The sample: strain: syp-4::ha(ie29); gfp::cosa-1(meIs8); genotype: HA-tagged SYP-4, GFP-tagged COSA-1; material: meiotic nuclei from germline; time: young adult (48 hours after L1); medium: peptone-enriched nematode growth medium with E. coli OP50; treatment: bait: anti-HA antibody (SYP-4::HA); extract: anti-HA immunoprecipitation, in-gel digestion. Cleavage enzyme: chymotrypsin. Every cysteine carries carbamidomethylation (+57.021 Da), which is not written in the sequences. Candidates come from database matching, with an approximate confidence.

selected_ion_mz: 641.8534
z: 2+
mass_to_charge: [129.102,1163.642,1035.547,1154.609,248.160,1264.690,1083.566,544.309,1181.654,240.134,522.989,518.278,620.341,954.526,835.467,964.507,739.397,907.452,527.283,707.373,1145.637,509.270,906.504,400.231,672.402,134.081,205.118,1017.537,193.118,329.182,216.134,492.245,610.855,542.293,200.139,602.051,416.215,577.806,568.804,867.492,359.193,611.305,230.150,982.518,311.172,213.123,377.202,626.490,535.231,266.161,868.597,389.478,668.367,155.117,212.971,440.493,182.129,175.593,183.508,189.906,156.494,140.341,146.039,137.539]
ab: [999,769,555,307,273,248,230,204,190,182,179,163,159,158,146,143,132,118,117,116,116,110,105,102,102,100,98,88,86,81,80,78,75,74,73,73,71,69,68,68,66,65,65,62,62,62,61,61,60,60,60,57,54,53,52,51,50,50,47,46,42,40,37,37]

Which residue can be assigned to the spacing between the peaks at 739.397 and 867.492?
Taking the difference yields 128.095, in agreement with lysine (K), residue mass 128.095.

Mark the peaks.
mz,ion
1163.642,b10
1035.547,b9
1154.609,y10
248.160,y2
1083.566,y9
544.309,b5
518.278,b9++
954.526,y8
739.397,y6
527.283,b5-NH3
1145.637,b10-H2O
509.270,b9-H2O++
906.504,b8
672.402,b6
1017.537,b9-H2O
329.182,b3
216.134,internal SK
492.245,internal KSFE
542.293,y9++
200.139,b2
416.215,b4
577.806,y10++
568.804,y10-H2O++
867.492,y7
359.193,y3-H2O
611.305,y5
230.150,y2-H2O
311.172,b3-H2O
377.202,y3
182.129,b2-H2O

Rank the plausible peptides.
KAESKKSFEKT
Reliability: very strong, 99%
Lower-ranked matches: none

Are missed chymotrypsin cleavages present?
1 left uncut: after F8.

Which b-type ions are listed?
b2, b3, b4, b5, b6, b8, b9 and b10.

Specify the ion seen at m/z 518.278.
m/z: 518.278 | Ion: b9++ | Description: the first 9 residues (KAESKKSFE), charge 2+

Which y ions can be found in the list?
y2, y3, y5, y6, y7, y8, y9 and y10.